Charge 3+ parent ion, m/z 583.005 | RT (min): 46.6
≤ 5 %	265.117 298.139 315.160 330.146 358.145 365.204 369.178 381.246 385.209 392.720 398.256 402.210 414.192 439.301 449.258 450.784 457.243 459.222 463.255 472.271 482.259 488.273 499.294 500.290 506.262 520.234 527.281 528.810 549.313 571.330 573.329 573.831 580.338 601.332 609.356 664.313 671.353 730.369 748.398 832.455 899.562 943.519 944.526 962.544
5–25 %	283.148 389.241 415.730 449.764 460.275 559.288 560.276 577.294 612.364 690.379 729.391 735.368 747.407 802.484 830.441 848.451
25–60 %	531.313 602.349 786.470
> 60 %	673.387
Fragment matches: y3+ (389.241), y4+ (460.275), y5+ (531.313), y6+ (602.349), y7+ (673.387), y8+ (786.470), y9+ (899.562), b4+ (506.262), b5+ (577.294), b6+ (690.379), b7+ (747.407), b8+ (848.451), y13-H2O++ (612.364), b5-H2O+ (559.288), b5-NH3+ (560.276), b7-H2O+ (729.391), b7-NH3+ (730.369), b8-H2O+ (830.441), b9-H2O+ (943.519), internal TY (265.117), internal AAEL (385.209), b9-H2O+ isotope (944.526)
Plausible peptides:
* QTYIALGTLLAAAAELK (firm)
Modifications: none
Formula: C80H135N19O24
Cleavages seen: 11 of 16
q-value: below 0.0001

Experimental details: This sample is of Flavobacterium sp. F52 origin. The sample: material: whole cells; medium: minimal A medium with glucose. Enzymatic digestion was performed using trypsin. The instrument was Orbitrap Fusion.